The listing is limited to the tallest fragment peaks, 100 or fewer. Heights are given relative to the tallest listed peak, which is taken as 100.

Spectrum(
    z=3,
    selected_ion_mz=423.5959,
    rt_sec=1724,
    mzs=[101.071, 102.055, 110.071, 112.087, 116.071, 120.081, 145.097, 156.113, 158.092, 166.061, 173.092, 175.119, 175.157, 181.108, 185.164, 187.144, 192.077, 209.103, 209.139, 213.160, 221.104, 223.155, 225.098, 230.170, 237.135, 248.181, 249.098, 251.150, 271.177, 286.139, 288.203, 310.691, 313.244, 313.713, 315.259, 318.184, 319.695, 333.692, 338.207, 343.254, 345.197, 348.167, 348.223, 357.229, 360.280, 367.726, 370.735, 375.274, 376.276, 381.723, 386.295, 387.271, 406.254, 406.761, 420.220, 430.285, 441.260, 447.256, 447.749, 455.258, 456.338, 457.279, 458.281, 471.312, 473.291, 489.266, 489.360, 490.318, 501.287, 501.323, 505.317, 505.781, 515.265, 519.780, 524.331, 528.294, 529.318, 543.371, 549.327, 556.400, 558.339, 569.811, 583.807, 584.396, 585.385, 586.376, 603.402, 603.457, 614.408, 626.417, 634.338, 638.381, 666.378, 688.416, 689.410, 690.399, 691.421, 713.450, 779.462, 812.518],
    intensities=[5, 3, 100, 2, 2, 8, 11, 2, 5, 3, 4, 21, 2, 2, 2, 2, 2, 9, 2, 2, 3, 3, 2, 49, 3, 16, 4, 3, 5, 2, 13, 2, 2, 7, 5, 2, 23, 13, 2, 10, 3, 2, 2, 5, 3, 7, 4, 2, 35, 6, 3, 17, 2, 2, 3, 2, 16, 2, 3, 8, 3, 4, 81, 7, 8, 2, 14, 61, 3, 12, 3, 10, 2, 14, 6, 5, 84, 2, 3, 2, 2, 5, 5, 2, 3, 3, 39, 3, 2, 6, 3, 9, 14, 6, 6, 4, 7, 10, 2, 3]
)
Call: (+229.16)-IDAHLNK(+229.16) (99%)
Modifications: a TMT 6/10/11-plex tag on the N-terminus and a TMT 6/10/11-plex tag on K7
Monoisotopic mass: 1267.7654 Da
Precursor error: +0.4 ppm
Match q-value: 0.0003
Protein: Ubiquitin-activating enzyme E1 C-terminal domain-containing protein (UBA6, A0ABI7XLC8)
Measured neutral mass: 1267.766 Da
Order not shown by the fragments: none
Ion assignments: 110.071 imm H, 181.108 internal AH-CO, 209.103 internal AH, 223.155 internal HL-CO, 230.170 whole tag, 251.150 internal HL, 315.259 a1, 333.692 b4²⁺, 343.254 b1, 370.735 y4²⁺, 376.276 y1, 406.254 y5²⁺, 430.285 a2, 447.256 b6²⁺, 455.258 y6-NH3²⁺, 458.281 b2, 473.291 y2-NH3, 490.318 y2, 501.323 a3, 529.318 b3, 586.376 y3-NH3, 603.402 y3, 638.381 a4, 666.378 b4, 779.462 b5

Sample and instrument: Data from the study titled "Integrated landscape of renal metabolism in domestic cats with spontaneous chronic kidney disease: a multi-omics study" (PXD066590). Species: Felis catus. Sample conditions: material: kidney medulla. Digestion protease: trypsin. Acquired on Orbitrap Fusion Lumos.